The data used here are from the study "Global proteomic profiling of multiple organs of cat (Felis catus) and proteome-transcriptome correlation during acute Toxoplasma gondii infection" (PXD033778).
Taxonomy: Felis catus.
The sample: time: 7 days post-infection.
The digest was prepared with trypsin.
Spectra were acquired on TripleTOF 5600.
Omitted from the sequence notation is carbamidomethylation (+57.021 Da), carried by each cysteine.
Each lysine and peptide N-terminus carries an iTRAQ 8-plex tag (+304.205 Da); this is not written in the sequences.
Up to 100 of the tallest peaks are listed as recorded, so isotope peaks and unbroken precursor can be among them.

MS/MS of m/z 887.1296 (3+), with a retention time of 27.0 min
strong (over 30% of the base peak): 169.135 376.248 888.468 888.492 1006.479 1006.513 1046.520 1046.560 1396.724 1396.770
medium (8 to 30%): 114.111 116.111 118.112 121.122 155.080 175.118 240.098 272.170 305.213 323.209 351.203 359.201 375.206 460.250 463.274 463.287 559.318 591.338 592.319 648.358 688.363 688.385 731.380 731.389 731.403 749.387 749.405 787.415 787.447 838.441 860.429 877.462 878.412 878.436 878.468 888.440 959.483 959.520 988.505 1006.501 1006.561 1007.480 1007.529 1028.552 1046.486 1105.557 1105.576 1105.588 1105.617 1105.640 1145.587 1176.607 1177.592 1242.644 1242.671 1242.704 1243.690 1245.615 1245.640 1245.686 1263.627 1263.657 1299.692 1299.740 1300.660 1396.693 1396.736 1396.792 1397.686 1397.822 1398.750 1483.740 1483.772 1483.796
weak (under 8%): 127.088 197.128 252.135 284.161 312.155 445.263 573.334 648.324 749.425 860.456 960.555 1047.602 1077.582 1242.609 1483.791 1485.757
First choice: ASQGTEQVASPGPVSATVEVTSPR
Estimated confidence: confident, 99%
PTMs: only the fixed ones; Chemical formula: C105[13C]7H187N32[15N]O41; Monoisotopic mass: 2658.3767 Da; Mass error: -3.7 ppm; Explained intensity: 43%; Bond coverage: 21 of 23; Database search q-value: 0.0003; Species: Felis catus; Order not fixed by the main ion series: P13-V14, A16-T17
Labelled peaks: 1006.513 b(7)+ | 1046.560 y(10)+ | 376.248 b(1)+ | 1299.692 y(13)+ | 1242.671 y(12)+ | 749.405 b(5)+ | 559.318 y(5)+ | 959.520 y(9)+ | 878.436 b(6)+ | 351.203 int. PGPV | 648.358 b(4)+ | 688.363 y(6)+ | 272.170 y(2)+ | 1245.640 b(10)-H2O+ | 359.201 y(3)+ | 1176.607 b(9)+ | 787.415 y(7)+ | 1396.736 y(14)+ | 121.122 tag reporter | 460.250 y(4)+ | 118.112 tag reporter | 591.338 b(3)+ | 731.403 b(5)-H2O+ | 116.111 tag reporter | 988.505 b(7)-H2O+ | 1263.657 b(10)+ | 1105.576 b(8)+ | 860.429 b(6)-H2O+ | 114.111 tag reporter | 463.287 b(2)+ | 305.213 tag ion | 175.118 y(1)+ | 1028.552 y(10)-H2O+ | 1483.772 y(15)+ | 284.161 int. PVS | 445.263 b(2)-H2O+ | 252.135 int. PGP | 1077.582 a(8)+ | 573.334 b(3)-H2O+